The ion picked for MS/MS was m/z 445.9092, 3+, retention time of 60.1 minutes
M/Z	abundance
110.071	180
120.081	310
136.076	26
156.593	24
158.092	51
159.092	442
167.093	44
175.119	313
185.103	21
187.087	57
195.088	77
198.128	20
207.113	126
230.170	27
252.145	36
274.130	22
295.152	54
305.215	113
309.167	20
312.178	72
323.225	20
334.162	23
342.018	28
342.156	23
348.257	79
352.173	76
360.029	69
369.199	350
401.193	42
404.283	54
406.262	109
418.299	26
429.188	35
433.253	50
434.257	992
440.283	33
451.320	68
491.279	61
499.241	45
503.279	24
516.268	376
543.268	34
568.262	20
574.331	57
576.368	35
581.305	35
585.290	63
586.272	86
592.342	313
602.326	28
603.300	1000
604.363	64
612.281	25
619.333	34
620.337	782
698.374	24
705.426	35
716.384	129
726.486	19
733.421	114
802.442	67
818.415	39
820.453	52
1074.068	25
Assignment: [TMTpro]-EWLSFGHR
Confidence: moderate
Not ruled out: [TMTpro]-EWISFGHR, very weak
Neutral mass: 1334.706 Da
Annotation (first sequence): y1 175.119, y2 312.178, y2^2+ 156.593, y3 369.199, y3^2+ 185.103, y4 516.268, y5 603.300, y6 716.384, b1 434.257, b2 620.337, b3 733.421, b4 820.453, b7^2+ 581.305, y1-17 158.092, y2-17 295.152, y3-17 352.173, y4-17 499.241, y5-18 585.290, y5-17 586.272, y6-18 698.374, b2-18 602.326, b4-18 802.442, a1 406.262, a2 592.342, a3 705.426, internal GH-28 167.093, internal GH 195.088, internal FGH 342.156, internal SFGH 429.188, immonium H 110.071, immonium F 120.081, immonium W 159.092, intact tag 305.215

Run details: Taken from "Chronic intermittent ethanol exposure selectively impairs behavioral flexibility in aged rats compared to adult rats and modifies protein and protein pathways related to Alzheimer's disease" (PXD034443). Origin (species): Rattus norvegicus. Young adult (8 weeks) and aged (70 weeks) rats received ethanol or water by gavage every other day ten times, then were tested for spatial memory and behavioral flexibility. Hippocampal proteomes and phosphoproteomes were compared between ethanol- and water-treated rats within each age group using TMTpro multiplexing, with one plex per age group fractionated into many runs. Sample conditions: material: hippocampus; time: young adult (8 weeks old at start); tmt mix: ethanol gavage and water gavage rats; fraction: 12. The proteins underwent trypsin digestion. The instrument used was Q Exactive HF.